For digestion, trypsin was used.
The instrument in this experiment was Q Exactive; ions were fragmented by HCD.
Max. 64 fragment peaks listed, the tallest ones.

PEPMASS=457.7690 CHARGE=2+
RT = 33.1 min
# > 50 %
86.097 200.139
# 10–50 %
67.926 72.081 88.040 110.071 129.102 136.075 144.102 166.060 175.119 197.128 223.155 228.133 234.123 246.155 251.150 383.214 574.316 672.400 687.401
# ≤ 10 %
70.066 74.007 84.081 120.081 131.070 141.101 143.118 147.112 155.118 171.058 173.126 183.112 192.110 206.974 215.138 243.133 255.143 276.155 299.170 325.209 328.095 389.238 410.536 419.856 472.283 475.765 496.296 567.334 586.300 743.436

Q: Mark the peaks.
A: 84.081 = imm. K-NH3, 86.097 = imm. L/I, 129.102 = y1-H2O, 147.112 = y1, 200.139 = a2, 228.133 = b2, 276.155 = y2, 299.170 = internal IGQ, 389.238 = y3, 574.316 = y5, 687.401 = y6

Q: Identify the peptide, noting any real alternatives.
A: NIIGQIEK
ID confidence: fairly confident

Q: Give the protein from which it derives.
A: KH domain-containing protein YLL032C (YLL032C, Q07834), residues 590 to 597.